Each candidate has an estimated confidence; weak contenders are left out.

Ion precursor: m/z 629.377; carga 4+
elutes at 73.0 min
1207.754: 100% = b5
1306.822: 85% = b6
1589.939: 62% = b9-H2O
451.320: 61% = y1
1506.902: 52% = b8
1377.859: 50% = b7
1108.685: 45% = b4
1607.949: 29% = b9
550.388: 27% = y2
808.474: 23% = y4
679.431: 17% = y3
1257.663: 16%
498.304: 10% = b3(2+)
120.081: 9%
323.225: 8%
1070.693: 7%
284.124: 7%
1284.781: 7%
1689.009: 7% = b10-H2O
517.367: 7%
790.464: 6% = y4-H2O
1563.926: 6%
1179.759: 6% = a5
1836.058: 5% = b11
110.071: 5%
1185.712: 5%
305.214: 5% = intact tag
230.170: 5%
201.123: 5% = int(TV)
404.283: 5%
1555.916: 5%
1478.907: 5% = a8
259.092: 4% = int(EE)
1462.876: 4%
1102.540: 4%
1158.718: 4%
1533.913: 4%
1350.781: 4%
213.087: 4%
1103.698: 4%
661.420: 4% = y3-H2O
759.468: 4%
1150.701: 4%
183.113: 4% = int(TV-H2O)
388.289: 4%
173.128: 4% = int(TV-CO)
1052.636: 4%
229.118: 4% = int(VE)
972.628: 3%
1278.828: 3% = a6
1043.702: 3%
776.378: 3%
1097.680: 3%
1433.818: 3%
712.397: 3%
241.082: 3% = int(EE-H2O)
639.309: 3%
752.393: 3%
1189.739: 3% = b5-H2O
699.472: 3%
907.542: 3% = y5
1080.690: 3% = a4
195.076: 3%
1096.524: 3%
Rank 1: (+304.21)-EK(+304.21)ELVVAETVEEVK(+304.21), probability 0.99
Molecular formula: C94[13C]21H195N19[15N]6O35
Theoretical neutral mass: 2513.4774 Da
Explained intensity: 79%
Cleavages seen: 11 of 13
Order taken from the database: E1-E3

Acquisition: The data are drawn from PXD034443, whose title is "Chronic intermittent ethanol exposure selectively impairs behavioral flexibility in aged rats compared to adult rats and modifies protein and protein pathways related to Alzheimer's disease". The sample material stems from Rattus norvegicus. The sample: material: hippocampus; time: young adult (8 weeks old at start); tmt mix: ethanol gavage and water gavage rats; fraction: 19. Proteins were digested with trypsin. The spectra were recorded on Q Exactive HF.